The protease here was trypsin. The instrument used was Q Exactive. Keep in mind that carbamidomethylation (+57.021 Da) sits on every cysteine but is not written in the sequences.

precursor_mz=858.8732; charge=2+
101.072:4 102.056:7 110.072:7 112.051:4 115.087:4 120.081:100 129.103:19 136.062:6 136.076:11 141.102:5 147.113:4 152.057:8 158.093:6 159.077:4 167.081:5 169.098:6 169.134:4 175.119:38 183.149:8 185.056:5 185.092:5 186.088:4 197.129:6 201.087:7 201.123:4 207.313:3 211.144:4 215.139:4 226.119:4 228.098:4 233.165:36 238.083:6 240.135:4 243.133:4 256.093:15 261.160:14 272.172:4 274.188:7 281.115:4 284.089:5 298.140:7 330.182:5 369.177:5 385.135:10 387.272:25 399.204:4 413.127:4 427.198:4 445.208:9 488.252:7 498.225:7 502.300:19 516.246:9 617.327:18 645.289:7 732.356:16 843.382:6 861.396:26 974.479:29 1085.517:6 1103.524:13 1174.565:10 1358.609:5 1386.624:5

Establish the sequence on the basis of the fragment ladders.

A neutral mass of 1715.732 Da follows from the precursor at m/z 858.8732 with charge 2+.

y series (read from the C-terminus; start 19.018, water plus a proton):
y1 175.119: +156.101 = R
y2 274.188: +99.069 = V
y3 387.272: +113.084 = L/I
y4 502.300: +115.028 = D
y5 617.327: +115.027 = D
y6 732.356: +115.029 = D
y7 861.396: +129.040 = E
y8 974.479: +113.083 = L/I
y9 1103.524: +129.045 = E
y10 1174.565: +71.041 = A
What remains between the final y ion and the whole peptide (MH+)? 542.17 = a gap, not read here

Sequence with mass gaps: <gap 542.17>AELEDDDLVR. Leu and Ile weigh the same, so both are written L.

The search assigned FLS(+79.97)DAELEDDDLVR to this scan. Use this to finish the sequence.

- FLS(+79.97)D: calculated 542.178, observed 542.17
Total: 1715.729 Da calculated, 1715.732 Da from the precursor.

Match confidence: 0.99
Ion assignments:
F immonium 120.081
y1 175.119
a2 233.165
y8 974.479
y7 861.396
y3 387.272
y4 502.300
y5 617.327
y6 732.356
b2 261.160
y9 1103.524
y10 1174.565
b4-H3PO4 445.208
b5-H3PO4 516.246
y2 274.188
E immonium 102.056
internal-AE 201.087
y1-NH3 158.093
y9-H2O 1085.517
y7-H2O 843.382
y12-H3PO4 1358.609
b3-H3PO4 330.182
internal-EL 243.133
internal-EL-CO 215.139